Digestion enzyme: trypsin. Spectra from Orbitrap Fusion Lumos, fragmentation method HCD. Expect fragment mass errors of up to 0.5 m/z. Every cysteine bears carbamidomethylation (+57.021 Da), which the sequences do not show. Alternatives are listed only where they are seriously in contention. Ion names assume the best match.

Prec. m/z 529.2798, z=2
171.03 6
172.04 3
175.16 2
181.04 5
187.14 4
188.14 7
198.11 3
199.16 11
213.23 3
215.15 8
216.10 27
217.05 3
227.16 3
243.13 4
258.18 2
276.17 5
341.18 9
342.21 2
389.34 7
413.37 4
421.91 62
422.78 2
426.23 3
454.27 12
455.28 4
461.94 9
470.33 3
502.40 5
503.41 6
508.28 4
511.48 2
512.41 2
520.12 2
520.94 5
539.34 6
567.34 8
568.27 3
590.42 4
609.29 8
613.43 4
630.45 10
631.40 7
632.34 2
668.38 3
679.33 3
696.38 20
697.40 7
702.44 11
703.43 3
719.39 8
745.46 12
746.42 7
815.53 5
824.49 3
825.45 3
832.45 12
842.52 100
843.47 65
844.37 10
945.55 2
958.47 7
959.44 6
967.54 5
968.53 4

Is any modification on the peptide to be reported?
No modification to report.

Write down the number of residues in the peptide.
The peptide is 9 residues long.

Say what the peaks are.
276.17 = y2 | 389.34 = y3 | 502.40 = y4 | 630.45 = y5 | 745.46 = y6 | 842.52 = y7 | 421.91 = y7(2+) | 216.10 = b2 | 258.18 = y2-H2O | 613.43 = y5-NH3 | 824.49 = y7-H2O | 198.11 = b2-H2O | 199.16 = b2-NH3 | 539.34 = b5-NH3 | 188.14 = a2 | 746.42 = y6 M+1 | 843.47 = y7 M+1

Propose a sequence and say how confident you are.
TNPDQLLEK [confident]

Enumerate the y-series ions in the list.
y2, y3, y4, y5, y6 and y7.

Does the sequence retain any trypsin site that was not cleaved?
No.